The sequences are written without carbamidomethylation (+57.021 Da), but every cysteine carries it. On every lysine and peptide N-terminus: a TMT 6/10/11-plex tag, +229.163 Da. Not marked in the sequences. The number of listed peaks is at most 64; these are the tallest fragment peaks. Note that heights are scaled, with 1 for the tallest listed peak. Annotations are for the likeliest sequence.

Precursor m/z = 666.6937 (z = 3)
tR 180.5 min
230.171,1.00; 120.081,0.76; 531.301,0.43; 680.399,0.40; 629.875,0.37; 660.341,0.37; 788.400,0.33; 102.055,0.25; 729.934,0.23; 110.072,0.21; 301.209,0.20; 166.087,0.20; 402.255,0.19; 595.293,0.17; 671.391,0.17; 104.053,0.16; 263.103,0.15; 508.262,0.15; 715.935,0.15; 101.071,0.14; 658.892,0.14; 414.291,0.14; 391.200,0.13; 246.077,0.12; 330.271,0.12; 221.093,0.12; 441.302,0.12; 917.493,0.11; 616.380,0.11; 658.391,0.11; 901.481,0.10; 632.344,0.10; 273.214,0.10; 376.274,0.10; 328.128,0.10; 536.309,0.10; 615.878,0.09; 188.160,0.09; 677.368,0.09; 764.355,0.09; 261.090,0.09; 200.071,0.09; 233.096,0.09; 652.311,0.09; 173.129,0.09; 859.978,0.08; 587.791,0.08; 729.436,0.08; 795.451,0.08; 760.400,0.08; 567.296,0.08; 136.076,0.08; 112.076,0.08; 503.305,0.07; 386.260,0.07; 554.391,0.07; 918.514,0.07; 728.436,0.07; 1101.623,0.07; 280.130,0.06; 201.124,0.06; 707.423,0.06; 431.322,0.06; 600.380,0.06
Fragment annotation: y1 +F (166.087), y2 +N (280.130), b1 +A (301.209), b2 +T (402.255), b3 +E (531.301), b4 +E (660.341), b5 +Q (788.400), b6 +L (901.481), b7(2+) +K (629.875), b8(2+) +T (680.399), b9(2+) +V (729.934), b10(2+) +M (795.451), b11(2+) +E (859.978), y2-NH3 (263.103), b8-H2O(2+) (671.391), a1 (273.214), a3 (503.305), a4 (632.344), a5 (760.400), int. TV-CO (173.129), int. TV (201.124), int. ME-CO (233.096), int. ME (261.090), immonium Q (101.071), immonium E (102.055), immonium M (104.053), immonium F (120.081), whole tag (230.171)
Peptide: ATEEQLKTVMENF
Confidence: confident, 99%
Modifications: only the fixed ones | Mass error: +2.4 ppm | Matched intensity: 64% | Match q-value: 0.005 | Taxon: Bos taurus | Observed mass: 1997.059 Da | Specificity: one end was not made by the enzyme

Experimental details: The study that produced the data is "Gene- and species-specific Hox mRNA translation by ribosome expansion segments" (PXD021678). Sample organism: Mus musculus. The sample: strain: C3H/10T1/2; material: cell lysate; extract: 4xS1m aptamer RNA pulldown, RNase A eluate. The protein sample was treated with trypsin for digestion. Measured on LTQ Orbitrap Elite (HCD).